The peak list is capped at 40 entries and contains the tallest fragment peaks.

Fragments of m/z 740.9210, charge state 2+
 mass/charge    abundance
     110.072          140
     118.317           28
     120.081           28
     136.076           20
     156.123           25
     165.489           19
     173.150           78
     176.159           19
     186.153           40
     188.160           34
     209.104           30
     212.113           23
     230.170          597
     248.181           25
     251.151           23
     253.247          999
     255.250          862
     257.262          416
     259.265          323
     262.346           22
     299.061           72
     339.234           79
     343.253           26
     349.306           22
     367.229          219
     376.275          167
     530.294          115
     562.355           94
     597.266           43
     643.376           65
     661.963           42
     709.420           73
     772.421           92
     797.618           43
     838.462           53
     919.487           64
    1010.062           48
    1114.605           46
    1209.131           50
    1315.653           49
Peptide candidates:
#1 [TMT6plex]-HYIEFWK[TMT6plex]	very strong
Formula: C68[13C]8H107N13[15N]2O15
Precursor error: -0.4 ppm
Share of listed intensity explained: 36%
Bonds covered: 6 of 6
Residues whose order the peaks leave open: none
Assignments: [(110.07, "imm(H)"), (120.08, "imm(F)"), (136.08, "imm(Y)"), (230.17, "whole tag"), (339.23, "a1"), (367.23, "b1"), (376.28, "y1"), (530.29, "b2"), (562.36, "y2"), (643.38, "b3"), (709.42, "y3"), (772.42, "b4"), (838.46, "y4"), (919.49, "b5"), (1114.61, "y6")]

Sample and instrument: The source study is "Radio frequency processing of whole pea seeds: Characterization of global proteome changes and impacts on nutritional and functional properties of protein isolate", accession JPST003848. The sample derives from Lathyrus oleraceus subsp. oleraceus. Recorded for this sample: material: seed protein isolate. The digestion used trypsin. Which instrument? Q Exactive.